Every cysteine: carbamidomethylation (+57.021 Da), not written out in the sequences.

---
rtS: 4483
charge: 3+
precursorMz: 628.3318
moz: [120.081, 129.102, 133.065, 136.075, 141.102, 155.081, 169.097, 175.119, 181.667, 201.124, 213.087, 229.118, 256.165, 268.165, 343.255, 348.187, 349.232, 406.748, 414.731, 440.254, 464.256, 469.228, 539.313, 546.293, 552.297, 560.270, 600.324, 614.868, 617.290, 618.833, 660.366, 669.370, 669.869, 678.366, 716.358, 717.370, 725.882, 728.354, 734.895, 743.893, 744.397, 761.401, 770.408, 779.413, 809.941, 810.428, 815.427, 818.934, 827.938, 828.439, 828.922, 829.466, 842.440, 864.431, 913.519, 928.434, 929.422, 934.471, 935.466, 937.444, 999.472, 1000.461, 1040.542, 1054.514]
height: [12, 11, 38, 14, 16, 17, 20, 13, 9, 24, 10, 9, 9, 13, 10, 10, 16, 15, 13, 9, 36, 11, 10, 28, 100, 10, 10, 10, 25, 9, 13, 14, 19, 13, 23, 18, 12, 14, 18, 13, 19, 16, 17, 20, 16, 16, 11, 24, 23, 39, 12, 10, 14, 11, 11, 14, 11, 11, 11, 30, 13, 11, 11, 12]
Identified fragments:
y1 +R 175.119
y5^2+ 349.232
y6^2+ +D 406.748
y7^2+ +D 464.256
y12^2+ 743.893
y13^2+ +A 779.413
y14^2+ +P 827.938
y14^3+ 552.297
b2 +LD 229.118
y11-H2O^2+ 669.370
y12-H2O^2+ 734.895
y13-H2O^2+ 770.408
y14-H2O^2+ 818.934
a2 201.124
y11-H2O^2+ M+1 669.869
y12^2+ M+1 744.397
y14^2+ M+1 828.439
Plausible peptides:
- LDPAMTVLDDDRRPLR (0.99)
Modified residues: none | Theoretical neutral mass: 1881.9731 Da | Mass error: +0.3 ppm | Bond coverage: 7 of 15 | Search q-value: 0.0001 | Source protein: Uncharacterized protein (Rv0613c, I6Y897) | Protein positions: 744-759 | Species: Mycobacterium tuberculosis | Measured neutral mass: 1881.974 Da

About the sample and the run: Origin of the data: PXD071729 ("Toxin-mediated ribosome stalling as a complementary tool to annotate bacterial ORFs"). Sample source (organism): Mycobacterium tuberculosis H37Rv. Protein digestion was performed with trypsin. Instrument for these spectra: Orbitrap Eclipse.